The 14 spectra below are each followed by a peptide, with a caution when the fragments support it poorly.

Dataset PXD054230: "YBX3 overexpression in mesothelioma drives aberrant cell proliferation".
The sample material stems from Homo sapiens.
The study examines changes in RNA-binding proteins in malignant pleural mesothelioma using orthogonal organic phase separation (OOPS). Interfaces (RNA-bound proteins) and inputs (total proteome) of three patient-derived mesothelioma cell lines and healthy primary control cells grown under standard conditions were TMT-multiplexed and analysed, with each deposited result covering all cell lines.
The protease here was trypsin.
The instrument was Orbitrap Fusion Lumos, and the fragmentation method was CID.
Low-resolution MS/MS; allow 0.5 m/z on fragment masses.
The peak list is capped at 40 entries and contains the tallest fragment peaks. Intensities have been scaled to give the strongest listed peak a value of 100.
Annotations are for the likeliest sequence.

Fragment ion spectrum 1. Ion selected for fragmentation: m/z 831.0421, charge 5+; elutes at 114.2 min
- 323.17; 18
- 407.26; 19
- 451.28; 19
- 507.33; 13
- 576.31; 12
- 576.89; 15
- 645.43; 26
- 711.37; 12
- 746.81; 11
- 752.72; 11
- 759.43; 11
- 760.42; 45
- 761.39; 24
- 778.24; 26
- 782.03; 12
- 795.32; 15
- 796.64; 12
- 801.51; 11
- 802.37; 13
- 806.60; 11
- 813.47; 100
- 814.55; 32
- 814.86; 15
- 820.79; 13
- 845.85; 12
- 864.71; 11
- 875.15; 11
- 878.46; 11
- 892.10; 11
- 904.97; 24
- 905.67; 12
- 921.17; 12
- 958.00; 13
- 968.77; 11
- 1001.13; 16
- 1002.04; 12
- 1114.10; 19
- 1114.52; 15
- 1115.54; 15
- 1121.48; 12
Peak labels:
451.28,y1
645.43,y3
323.17,y3++
813.47,y5
407.26,y5++
576.31,y8++
782.03,y12++
760.42,b5
761.39,b5 iso1
814.55,y5 iso1
Leading candidate: (tmtpro)-AGEVVPPAMYQFSQYVC(cam)QQTGLQIPQLPAPPK(tmtpro)
Posterior probability: 60%

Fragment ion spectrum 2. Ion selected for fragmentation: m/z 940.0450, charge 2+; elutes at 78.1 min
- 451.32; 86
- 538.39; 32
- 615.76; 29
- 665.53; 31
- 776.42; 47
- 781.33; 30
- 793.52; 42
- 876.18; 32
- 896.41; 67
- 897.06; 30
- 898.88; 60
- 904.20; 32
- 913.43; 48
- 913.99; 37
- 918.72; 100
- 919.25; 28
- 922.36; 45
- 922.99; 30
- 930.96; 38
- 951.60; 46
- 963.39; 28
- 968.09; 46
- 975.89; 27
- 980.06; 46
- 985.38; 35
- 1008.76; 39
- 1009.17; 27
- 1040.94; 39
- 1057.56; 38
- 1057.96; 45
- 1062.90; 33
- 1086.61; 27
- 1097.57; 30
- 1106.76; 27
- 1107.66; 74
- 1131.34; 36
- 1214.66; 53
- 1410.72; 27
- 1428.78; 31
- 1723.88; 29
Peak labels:
451.32,y1
665.53,y3
793.52,y4
776.42,b4
1086.61,b6
1214.66,b7
1428.78,b9
1410.72,b9-H2O
930.96,prec-H2O++
Leading candidate: (tmtpro)-ETLQYFQTLK(tmtpro)
Posterior probability: 90%

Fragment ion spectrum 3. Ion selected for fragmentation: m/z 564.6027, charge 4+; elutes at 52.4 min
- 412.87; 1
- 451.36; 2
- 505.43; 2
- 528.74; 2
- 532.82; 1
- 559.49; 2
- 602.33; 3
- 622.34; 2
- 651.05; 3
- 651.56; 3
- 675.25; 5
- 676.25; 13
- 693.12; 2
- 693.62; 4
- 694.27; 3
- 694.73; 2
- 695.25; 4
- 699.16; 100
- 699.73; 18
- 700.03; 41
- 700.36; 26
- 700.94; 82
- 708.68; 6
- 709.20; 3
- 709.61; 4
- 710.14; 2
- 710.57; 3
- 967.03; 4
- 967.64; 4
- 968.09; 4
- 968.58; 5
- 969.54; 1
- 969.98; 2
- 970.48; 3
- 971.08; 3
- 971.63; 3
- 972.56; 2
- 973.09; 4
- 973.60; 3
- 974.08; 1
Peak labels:
451.36,y1
559.49,y4++
Leading candidate: (tmtpro)-SK(tmtpro)GQESFK(tmtpro)K(tmtpro)
Posterior probability: 90%

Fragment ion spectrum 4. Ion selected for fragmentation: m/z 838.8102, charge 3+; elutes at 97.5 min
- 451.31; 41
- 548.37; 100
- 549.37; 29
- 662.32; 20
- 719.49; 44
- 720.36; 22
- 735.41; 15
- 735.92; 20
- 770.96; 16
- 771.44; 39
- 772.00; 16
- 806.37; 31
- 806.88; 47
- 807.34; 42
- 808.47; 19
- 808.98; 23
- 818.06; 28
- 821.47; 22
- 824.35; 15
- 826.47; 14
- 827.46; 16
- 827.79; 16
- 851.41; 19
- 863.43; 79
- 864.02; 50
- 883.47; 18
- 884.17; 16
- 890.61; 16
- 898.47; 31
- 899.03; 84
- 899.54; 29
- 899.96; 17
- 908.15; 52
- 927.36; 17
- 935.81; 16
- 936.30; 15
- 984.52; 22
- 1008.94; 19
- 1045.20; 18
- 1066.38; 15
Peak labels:
451.31,y1
548.37,y2
662.32,y3
719.49,y4
735.41,b10++
770.96,b11++
806.88,b12++
863.43,b13++
898.47,b14++
927.36,b15++
984.52,b16++
549.37,y2 iso1
720.36,y4 iso1
Leading candidate: (tmtpro)-FGEVISYQQLAALAGNPK(tmtpro)
Posterior probability: 90%

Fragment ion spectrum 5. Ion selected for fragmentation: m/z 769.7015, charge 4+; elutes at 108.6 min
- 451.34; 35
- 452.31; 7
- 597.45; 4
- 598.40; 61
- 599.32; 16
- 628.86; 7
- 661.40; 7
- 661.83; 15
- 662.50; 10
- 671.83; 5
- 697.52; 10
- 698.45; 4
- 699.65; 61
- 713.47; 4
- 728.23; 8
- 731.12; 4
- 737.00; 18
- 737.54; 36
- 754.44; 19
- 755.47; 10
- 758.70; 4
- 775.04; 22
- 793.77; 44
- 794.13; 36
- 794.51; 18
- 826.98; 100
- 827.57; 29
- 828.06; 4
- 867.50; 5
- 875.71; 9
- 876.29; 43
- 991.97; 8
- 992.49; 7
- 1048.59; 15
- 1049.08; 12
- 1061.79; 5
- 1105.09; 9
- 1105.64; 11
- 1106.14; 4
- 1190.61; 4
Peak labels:
451.34,y1
598.40,y2
697.52,y3
754.44,y4
867.50,y5
827.57,b9++
991.97,b12++
1048.59,b13++
1105.09,b14++
1061.79,y14-H2O++
452.31,y1 iso1
599.32,y2 iso1
698.45,y3 iso1
755.47,y4 iso1
Leading candidate: (tmtpro)-QVQEFLK(tmtpro)DGDDVIIIGVFK(tmtpro)
Posterior probability: 90%

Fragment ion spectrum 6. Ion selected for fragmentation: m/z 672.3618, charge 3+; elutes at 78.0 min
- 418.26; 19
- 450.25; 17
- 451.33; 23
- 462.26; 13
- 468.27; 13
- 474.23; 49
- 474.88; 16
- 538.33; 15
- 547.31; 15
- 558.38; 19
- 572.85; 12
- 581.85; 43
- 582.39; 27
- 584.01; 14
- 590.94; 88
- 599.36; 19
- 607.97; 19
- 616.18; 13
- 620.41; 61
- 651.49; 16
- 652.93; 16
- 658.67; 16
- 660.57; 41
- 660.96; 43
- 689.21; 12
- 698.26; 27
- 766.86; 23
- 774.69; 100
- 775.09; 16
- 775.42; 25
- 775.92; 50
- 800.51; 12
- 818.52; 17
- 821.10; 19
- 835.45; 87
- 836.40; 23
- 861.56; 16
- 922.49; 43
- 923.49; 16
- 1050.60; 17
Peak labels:
462.26,y4
835.45,y7
418.26,y7++
922.49,y8
1050.60,y9
599.36,y10++
698.26,y12++
620.41,b3
818.52,b5
547.31,b7++
590.94,b8++
821.10,b12++
800.51,b5-H2O
538.33,b7-H2O++
581.85,b8-H2O++
861.56,b13-H2O++
836.40,y7 iso1
923.49,y8 iso1
Leading candidate: (tmtpro)-TTLPTFQSPEFSVTR
Posterior probability: 90%

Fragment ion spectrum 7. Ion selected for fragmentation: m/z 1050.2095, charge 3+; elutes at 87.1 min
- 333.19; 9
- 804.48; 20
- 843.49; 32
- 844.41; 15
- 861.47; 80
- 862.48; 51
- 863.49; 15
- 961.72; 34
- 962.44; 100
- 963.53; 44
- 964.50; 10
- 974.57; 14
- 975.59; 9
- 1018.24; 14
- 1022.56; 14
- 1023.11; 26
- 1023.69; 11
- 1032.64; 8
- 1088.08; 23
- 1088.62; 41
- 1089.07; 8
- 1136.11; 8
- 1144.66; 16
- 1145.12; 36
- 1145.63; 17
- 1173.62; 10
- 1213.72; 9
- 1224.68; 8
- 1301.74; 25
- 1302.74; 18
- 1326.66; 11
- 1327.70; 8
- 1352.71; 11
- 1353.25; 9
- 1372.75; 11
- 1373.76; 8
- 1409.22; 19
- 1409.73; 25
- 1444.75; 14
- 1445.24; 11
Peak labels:
333.19,y3
804.48,y7
861.47,y8
974.57,y9
962.44,b7
1301.74,b10
1372.75,b11
1088.08,b19++
1144.66,b20++
1409.22,b25++
1022.56,b18-H2O++
862.48,y8 iso1
963.53,b7 iso1
975.59,y9 iso1
1302.74,b10 iso1
1373.76,b11 iso1
Leading candidate: (tmtpro)-EVGGSEVPEIATGTAETEILGTQEIASR
Posterior probability: 90%

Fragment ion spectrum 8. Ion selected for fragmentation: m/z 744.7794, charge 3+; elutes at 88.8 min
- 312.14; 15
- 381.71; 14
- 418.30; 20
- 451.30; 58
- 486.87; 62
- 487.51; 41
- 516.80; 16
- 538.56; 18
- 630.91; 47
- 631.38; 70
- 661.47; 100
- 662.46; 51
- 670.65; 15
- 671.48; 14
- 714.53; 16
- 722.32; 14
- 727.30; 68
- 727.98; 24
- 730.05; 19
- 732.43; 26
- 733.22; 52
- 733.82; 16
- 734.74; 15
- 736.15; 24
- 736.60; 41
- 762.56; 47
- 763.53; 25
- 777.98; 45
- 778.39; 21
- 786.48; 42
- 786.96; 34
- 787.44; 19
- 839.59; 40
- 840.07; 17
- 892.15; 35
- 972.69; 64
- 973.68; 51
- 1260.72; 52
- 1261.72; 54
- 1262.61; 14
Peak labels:
451.30,y1
661.47,y3
762.56,y4
381.71,y4++
972.69,y6
486.87,y6++
418.30,b1
1260.72,b10
630.91,b10++
736.15,b12++
786.48,b13++
670.65,b11-H2O++
662.46,y3 iso1
763.53,y4 iso1
973.68,y6 iso1
Leading candidate: (tmtpro)-ISLPGQMAGTPITPLK(tmtpro)
Posterior probability: 90%

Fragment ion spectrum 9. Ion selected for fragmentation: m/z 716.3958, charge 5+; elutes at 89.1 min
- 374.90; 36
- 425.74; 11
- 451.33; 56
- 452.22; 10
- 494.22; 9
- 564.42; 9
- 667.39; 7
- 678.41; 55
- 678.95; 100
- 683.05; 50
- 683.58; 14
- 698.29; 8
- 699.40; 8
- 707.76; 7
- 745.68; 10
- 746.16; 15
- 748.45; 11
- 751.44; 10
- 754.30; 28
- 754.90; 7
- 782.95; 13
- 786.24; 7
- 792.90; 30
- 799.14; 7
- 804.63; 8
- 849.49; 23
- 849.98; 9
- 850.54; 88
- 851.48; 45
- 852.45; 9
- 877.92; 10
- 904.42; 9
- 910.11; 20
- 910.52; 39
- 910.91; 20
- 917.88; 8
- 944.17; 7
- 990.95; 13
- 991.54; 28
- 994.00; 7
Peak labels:
451.33,y1
748.45,y4
374.90,y4++
667.39,y9++
910.52,y19+++
751.44,b4
850.54,b5
849.49,b13++
452.22,y1 iso1
851.48,b5 iso1
Leading candidate: (tmtpro)-AFDLVPPEAVPEQK(tmtpro)DPDPEFPTVK(tmtpro)
Posterior probability: 90%

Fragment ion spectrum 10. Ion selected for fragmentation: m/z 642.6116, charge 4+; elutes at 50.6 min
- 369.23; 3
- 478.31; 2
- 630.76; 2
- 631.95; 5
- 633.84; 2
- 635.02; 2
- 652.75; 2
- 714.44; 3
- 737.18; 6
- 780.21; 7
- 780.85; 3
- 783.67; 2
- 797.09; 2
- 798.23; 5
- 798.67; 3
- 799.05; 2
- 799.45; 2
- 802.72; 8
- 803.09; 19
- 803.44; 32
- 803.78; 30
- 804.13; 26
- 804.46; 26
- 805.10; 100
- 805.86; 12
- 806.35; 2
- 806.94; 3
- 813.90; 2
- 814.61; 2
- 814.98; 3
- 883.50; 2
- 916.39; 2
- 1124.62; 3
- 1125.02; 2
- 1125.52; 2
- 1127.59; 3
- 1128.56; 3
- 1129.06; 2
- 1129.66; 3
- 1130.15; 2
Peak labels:
478.31,b3++
783.67,b8++
1124.62,b5-NH3
Leading candidate: (tmtpro)-K(tmtpro)SMSVYC(cam)TPNK(tmtpro)PSR
Posterior probability: 90%

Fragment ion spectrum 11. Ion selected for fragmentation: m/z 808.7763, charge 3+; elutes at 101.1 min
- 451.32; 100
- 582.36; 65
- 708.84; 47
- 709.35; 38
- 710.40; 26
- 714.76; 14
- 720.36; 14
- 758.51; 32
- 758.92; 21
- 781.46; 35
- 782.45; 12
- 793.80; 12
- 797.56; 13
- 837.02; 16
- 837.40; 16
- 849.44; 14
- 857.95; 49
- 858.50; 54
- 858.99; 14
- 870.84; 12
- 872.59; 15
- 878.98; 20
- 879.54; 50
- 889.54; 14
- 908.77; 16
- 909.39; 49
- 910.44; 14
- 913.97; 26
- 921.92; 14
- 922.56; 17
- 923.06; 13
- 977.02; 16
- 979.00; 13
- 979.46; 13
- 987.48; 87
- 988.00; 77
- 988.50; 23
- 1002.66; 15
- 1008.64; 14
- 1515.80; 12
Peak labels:
451.32,y1
582.36,y2
710.40,y3
781.46,y4
909.39,y5
1008.64,y6
889.54,b5
1002.66,b6
708.84,b9++
1515.80,b10
758.51,b10++
857.95,b12++
921.92,b13++
987.48,b14++
849.44,b12-H2O++ or b12-NH3++
979.00,b14-H2O++ or b14-NH3++
782.45,y4 iso1
910.44,y5 iso1
Leading candidate: (tmtpro)-VDLQEINNWVQAQMK(tmtpro)
Posterior probability: 99%

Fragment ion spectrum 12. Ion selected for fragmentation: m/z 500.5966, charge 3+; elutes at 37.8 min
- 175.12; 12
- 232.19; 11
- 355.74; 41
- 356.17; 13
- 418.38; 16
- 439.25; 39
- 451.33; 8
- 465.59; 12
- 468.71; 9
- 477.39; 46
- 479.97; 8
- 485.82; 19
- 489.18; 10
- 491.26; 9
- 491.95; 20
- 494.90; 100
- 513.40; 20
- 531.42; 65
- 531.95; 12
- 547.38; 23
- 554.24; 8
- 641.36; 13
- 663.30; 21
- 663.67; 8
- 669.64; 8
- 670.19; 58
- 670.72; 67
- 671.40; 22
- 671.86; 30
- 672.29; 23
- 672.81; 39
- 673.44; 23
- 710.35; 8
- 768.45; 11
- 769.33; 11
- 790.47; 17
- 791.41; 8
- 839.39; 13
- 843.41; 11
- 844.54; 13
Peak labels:
175.12,y1
439.25,y3
554.24,y4
710.35,y5
355.74,y5++
477.39,y7++
418.38,b1
547.38,b2
790.47,b4
531.42,b6++
663.30,b8++
494.90,prec-H2O+++
791.41,b4 iso1
Leading candidate: (tmtpro)-LEQDRDYTR
Posterior probability: 99%

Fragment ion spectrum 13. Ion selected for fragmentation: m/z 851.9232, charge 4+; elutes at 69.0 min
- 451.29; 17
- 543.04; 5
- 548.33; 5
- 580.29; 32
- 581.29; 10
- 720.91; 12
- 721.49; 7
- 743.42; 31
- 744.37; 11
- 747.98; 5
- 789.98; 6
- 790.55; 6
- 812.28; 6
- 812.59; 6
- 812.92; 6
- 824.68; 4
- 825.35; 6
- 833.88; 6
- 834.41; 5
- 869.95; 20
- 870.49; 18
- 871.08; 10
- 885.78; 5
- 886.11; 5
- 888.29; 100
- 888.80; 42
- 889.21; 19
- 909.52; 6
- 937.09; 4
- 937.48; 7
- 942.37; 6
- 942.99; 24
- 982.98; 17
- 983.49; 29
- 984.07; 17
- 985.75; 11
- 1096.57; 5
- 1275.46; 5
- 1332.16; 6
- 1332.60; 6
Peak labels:
451.29,y1
580.29,y2
743.42,y3
720.91,y9++
833.88,y11++
747.98,b10++
812.59,b11++
869.95,b12++
983.49,b14++
909.52,b13-H2O++
581.29,y2 iso1
744.37,y3 iso1
Leading candidate: (tmtpro)-RPPEPTTPWQEDPEPEDENLYEK(tmtpro)
Posterior probability: 90%

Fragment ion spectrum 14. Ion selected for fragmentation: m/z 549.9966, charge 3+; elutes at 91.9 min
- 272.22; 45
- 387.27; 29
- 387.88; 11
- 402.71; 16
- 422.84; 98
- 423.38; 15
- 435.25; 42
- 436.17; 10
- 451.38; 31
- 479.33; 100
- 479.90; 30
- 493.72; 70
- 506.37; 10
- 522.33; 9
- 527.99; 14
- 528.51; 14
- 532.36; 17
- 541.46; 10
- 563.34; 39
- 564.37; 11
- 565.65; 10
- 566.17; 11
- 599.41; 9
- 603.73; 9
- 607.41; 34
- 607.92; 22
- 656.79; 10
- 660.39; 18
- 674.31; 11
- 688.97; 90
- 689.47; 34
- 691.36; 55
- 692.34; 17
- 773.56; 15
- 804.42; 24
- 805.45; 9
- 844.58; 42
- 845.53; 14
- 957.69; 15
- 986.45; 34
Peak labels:
272.22,y2
435.25,y3
563.34,y4
691.36,y5
804.42,y6
402.71,y6++
660.39,b3
773.56,b4
844.58,b5
422.84,b5++
957.69,b6
479.33,b6++
607.41,b8++
688.97,b9++
436.17,y3 iso1
564.37,y4 iso1
692.34,y5 iso1
805.45,y6 iso1
845.53,b5 iso1
Leading candidate: (tmtpro)-LLELALQQYPR
Posterior probability: 99%